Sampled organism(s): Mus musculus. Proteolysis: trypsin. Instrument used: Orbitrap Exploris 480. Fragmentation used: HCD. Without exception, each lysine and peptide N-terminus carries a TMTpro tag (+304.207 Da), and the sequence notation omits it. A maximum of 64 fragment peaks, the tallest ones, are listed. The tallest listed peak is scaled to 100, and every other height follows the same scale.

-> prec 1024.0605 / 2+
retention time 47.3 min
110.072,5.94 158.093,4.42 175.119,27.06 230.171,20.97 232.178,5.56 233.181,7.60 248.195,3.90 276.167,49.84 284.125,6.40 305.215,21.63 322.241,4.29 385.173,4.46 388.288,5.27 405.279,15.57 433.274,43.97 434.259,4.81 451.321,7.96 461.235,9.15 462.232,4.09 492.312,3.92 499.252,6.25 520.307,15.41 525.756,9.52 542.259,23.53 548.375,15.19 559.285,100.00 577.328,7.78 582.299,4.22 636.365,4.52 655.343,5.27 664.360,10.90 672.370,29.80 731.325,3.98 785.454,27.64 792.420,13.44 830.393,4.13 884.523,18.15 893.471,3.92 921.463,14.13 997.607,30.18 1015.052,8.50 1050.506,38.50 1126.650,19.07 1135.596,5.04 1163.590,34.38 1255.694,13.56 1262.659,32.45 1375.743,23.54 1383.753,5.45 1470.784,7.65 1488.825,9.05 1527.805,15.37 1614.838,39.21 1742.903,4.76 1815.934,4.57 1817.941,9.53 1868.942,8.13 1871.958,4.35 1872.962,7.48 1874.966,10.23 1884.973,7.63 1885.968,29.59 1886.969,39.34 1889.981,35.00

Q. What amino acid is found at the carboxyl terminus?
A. R = arginine.

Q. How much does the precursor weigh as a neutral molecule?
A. 2046.106 Da. Working: subtract the proton mass 1.00728 from the m/z, then multiply by 2.

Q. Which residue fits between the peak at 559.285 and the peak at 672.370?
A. The gap is 113.085, which matches leucine or isoleucine (L/I), residue mass 113.084.

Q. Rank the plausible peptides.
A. QSGSQEELVLLPGETR - confident

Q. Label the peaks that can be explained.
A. [(559.285, "y5"), (276.167, "y2"), (433.274, "b1"), (1614.838, "y15"), (1050.506, "b7"), (1163.590, "b8"), (1262.659, "b9"), (997.607, "y9"), (672.370, "y6"), (785.454, "y7"), (175.119, "y1"), (1375.743, "b10"), (542.259, "y5-NH3"), (305.215, "whole tag"), (1126.650, "y10"), (884.523, "y8"), (405.279, "a1"), (520.307, "b2"), (1527.805, "y14"), (921.463, "b6"), (1255.694, "y11"), (792.420, "b5"), (664.360, "b4"), (1488.825, "b11"), (1015.052, "prec-H2O 2+"), (577.328, "b3"), (1470.784, "y13"), (284.125, "internal PGE"), (1383.753, "y12"), (655.343, "y6-NH3"), (1135.596, "a8"), (636.365, "a4"), (385.173, "internal PGET"), (158.093, "y1-NH3"), (462.232, "y4"), (492.312, "a2"), (893.471, "a6")]

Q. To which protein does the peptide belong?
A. Intermembrane lipid transfer protein VPS13C (Vps13c, Q8BX70), residues 2987 to 3002.